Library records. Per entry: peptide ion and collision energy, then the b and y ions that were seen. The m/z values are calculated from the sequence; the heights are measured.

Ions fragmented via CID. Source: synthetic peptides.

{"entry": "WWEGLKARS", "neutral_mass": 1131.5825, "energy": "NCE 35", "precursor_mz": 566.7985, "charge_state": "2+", "msms": [[262.151, 5, "y2"], [316.198, 5, "y6(2+)"], [333.188, 18, "y3"], [373.166, 28, "b2"], [380.719, 8, "y7(2+)"], [461.283, 24, "y4"], [473.759, 32, "y8(2+)"], [502.208, 17, "b3"], [514.277, 33, "b8(2+)"], [559.230, 27, "b4"], [574.367, 5, "y5"], [631.389, 56, "y6"], [672.314, 6, "b5"], [760.431, 100, "y7"], [800.409, 2, "b6"], [871.446, 2, "b7"], [946.510, 9, "y8"]]}

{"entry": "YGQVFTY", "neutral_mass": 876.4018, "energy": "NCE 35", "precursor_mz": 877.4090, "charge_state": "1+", "msms": [[283.129, 4, "y2"], [349.151, 37, "b3"], [430.197, 5, "y3"], [448.219, 39, "b4"], [529.266, 6, "y4"], [595.287, 86, "b5"], [657.324, 7, "y5"], [696.335, 100, "b6"], [714.346, 8, "y6"]]}

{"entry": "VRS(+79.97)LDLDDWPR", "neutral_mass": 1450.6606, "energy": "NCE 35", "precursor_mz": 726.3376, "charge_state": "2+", "msms": [[256.177, 1, "b2"], [272.172, 3, "y2"], [423.175, 2, "b3"], [440.202, 1, "b7(2+)"], [458.251, 34, "y3"], [536.259, 1, "b4"], [573.278, 15, "y4"], [590.755, 3, "b9(2+)"], [598.753, 1, "y9(2+)"], [639.282, 1, "b10(2+)"], [651.286, 10, "b5"], [676.803, 100, "y10(2+)"], [688.305, 3, "y5"], [764.370, 1, "b6"], [801.389, 12, "y6"], [879.397, 9, "b7"], [916.416, 3, "y7"], [994.424, 19, "b8"], [1029.500, 3, "y8"], [1180.503, 2, "b9"], [1196.498, 1, "y9"]]}

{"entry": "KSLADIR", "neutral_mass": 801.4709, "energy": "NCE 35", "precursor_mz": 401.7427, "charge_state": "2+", "msms": [[175.119, 17, "y1"], [200.631, 2, "b4(2+)"], [216.134, 4, "b2"], [258.145, 2, "b5(2+)"], [288.203, 49, "y2"], [294.179, 3, "y5(2+)"], [314.687, 2, "b6(2+)"], [329.218, 4, "b3"], [337.695, 6, "y6(2+)"], [474.267, 13, "y4"], [515.282, 31, "b5"], [587.351, 26, "y5"], [628.366, 3, "b6"], [674.383, 100, "y6"]]}

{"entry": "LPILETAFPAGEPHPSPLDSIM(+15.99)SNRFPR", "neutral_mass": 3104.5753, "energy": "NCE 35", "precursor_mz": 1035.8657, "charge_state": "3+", "msms": [[324.228, 2, "b3"], [437.312, 2, "b4"], [518.771, 1, "y8(2+)"], [562.287, 7, "y9(2+)"], [566.355, 4, "b5"], [619.801, 1, "y10(2+)"], [667.403, 3, "b6"], [737.390, 2, "b14(2+)"], [738.440, 5, "b7"], [768.385, 2, "y13(2+)"], [776.416, 1, "y6"], [816.912, 11, "y14(2+)"], [829.433, 1, "b16(2+)"], [877.959, 2, "b17(2+)"], [885.508, 8, "b8"], [923.452, 2, "y7"], [934.501, 31, "b18(2+)"], [982.561, 4, "b9"], [992.015, 3, "b19(2+)"], [998.489, 15, "y17(2+)"], [1027.000, 5, "y18(2+)"], [1053.598, 3, "b10"], [1062.518, 4, "y19(2+)"], [1092.073, 1, "b21(2+)"], [1111.045, 100, "y20(2+)"], [1123.568, 6, "y9"], [1165.590, 1, "b22(2+)"], [1184.579, 37, "y21(2+)"], [1220.097, 17, "y22(2+)"], [1238.595, 6, "y10"], [1239.662, 9, "b12"], [1266.128, 2, "b24(2+)"], [1270.621, 21, "y23(2+)"], [1335.142, 23, "y24(2+)"], [1336.715, 7, "b13"], [1344.178, 1, "b25(2+)"], [1351.679, 2, "y11"], [1391.684, 2, "y25(2+)"], [1417.713, 3, "b26(2+)"], [1448.731, 7, "y12"], [1466.239, 1, "b27(2+)"], [1473.774, 3, "b14"], [1496.753, 1, "y27(2+)"]]}

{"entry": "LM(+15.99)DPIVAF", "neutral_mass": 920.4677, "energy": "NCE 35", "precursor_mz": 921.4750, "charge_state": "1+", "msms": [[376.154, 2, "b3"], [473.206, 1, "b4"], [546.329, 13, "y5"], [586.291, 13, "b5"], [661.356, 4, "y6"], [685.359, 80, "b6"], [756.396, 100, "b7"]]}

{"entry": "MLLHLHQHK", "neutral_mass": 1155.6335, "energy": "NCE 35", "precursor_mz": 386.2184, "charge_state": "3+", "msms": [[147.113, 2, "y1"], [245.132, 16, "b2"], [331.690, 3, "y5(2+)"], [358.216, 2, "b3"], [373.213, 5, "b6(2+)"], [400.220, 8, "y6(2+)"], [412.230, 2, "y3"], [456.762, 94, "y7(2+)"], [495.275, 2, "b4"], [505.771, 11, "b8(2+)"], [513.304, 100, "y8(2+)"], [549.289, 2, "y4"], [662.373, 2, "y5"]]}

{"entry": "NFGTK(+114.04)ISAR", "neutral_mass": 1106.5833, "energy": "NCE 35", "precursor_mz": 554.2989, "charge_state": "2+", "msms": [[175.119, 11, "y1"], [246.156, 18, "y2"], [262.119, 29, "b2"], [319.140, 7, "b3"], [331.666, 2, "b5(2+)"], [333.188, 42, "y3"], [344.709, 12, "y5(2+)"], [388.208, 1, "b6(2+)"], [395.233, 8, "y6(2+)"], [420.188, 21, "b4"], [423.743, 42, "y7(2+)"], [431.725, 3, "b7(2+)"], [446.272, 38, "y4"], [467.243, 14, "b8(2+)"], [497.277, 66, "y8(2+)"], [662.326, 11, "b5"], [688.410, 31, "y5"], [775.410, 16, "b6"], [789.458, 24, "y6"], [846.479, 100, "y7"], [862.442, 10, "b7"], [933.479, 6, "b8"], [993.548, 3, "y8"]]}

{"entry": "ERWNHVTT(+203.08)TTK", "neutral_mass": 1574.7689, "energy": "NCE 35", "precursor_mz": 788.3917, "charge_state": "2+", "msms": [[248.160, 12, "y2"], [286.151, 12, "b2"], [349.208, 18, "y3"], [362.170, 2, "b5(2+)"], [462.228, 7, "b7(2+)"], [472.230, 7, "b3"], [495.759, 1, "y7(2+)"], [552.780, 3, "y8(2+)"], [586.273, 21, "b4"], [614.291, 45, "b8(2+)"], [653.335, 16, "y4"], [664.815, 28, "b9(2+)"], [715.339, 14, "b10(2+)"], [723.870, 100, "y10(2+)"], [754.383, 33, "y5"], [822.401, 85, "b6"], [853.451, 12, "y6"], [923.448, 26, "b7"], [990.510, 8, "y7"], [1227.575, 12, "b8"], [1290.632, 10, "y9"], [1328.623, 4, "b9"], [1429.671, 3, "b10"]]}

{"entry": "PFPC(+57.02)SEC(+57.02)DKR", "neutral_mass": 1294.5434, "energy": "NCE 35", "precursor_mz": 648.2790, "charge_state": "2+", "msms": [[245.128, 3, "b2"], [303.214, 17, "y2"], [477.692, 1, "y7(2+)"], [526.218, 100, "y8(2+)"], [578.271, 2, "y4"], [599.753, 7, "y9(2+)"], [718.286, 1, "b6"], [794.346, 4, "y6"], [954.377, 2, "y7"], [993.344, 13, "b8"], [1051.430, 23, "y8"], [1121.439, 2, "b9"]]}